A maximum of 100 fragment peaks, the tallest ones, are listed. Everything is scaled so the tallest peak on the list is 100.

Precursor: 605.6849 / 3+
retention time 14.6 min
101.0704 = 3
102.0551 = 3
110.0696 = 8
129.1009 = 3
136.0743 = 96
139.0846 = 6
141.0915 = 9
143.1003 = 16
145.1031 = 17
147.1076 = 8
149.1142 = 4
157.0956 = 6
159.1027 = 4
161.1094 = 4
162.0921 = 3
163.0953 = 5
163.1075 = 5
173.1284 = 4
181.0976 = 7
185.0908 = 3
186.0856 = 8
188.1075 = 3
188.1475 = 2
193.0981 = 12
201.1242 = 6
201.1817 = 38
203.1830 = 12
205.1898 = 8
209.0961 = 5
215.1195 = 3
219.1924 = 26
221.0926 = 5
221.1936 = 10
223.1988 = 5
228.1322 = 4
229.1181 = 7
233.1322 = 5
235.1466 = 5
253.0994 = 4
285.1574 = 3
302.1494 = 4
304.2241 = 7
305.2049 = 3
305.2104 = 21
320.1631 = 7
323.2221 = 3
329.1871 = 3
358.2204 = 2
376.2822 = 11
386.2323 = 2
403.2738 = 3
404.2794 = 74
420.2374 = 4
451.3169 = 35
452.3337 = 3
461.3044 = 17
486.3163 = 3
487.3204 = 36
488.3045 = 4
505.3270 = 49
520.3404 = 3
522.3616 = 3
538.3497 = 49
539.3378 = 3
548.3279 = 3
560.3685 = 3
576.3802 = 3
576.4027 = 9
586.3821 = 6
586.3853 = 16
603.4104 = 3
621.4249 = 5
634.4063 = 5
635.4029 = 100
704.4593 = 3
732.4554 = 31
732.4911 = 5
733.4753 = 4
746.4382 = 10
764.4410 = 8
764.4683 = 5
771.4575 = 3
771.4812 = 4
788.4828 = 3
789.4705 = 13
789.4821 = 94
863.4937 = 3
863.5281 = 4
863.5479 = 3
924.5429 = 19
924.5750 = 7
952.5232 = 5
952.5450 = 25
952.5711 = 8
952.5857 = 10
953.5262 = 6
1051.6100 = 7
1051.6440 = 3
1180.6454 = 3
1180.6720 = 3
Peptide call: [iTRAQ8plex]-VTVQGYVEPSK[iTRAQ8plex] (near certain)
Elemental formula: C68[13C]14H135N19[15N]2O24
Monoisotopic mass: 1814.0399 Da
Mass error: -3.9 ppm
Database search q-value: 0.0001
Observed mass: 1814.033 Da
Order not fixed by the main ion series: V3-Q4
Labelled peaks:
- 101.0704: imm. Q
- 102.0551: imm. E
- 136.0743: imm. Y
- 157.0956: internal-PS-CO
- 173.1284: internal-TV-CO
- 185.0908: internal-PS
- 186.0856: internal-QG
- 193.0981: internal-GY-CO
- 201.1242: internal-TV
- 221.0926: internal-GY
- 228.1322: internal-VQ
- 229.1181: internal-VE
- 285.1574: internal-VQG
- 305.2104: whole tag
- 320.1631: internal-GYV
- 376.2822: a1
- 404.2794: b1
- 451.3169: y1
- 487.3204: b2-H2O
- 505.3270: b2
- 520.3404: y2-H2O
- 538.3497: y2
- 576.4027: a3
- 586.3853: b3-H2O
- 635.4029: y3
- 704.4593: a4
- 732.4554: b4
- 746.4382: y4-H2O
- 764.4410: y4
- 771.4575: b5-H2O
- 789.4821: b5
- 863.5281: y5
- 924.5429: a6
- 952.5450: b6
- 1051.6100: b7
- 1180.6454: b8

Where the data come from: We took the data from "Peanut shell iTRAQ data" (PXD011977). The sample analysed here came from Arachis hypogaea. Experimental condition: run type: fraction series; material: shell; extract: high-pH reversed-phase peptide fraction; itraq channels: mixed treatment conditions. Enzymatic digestion was performed using trypsin. Data acquired on TripleTOF 5600.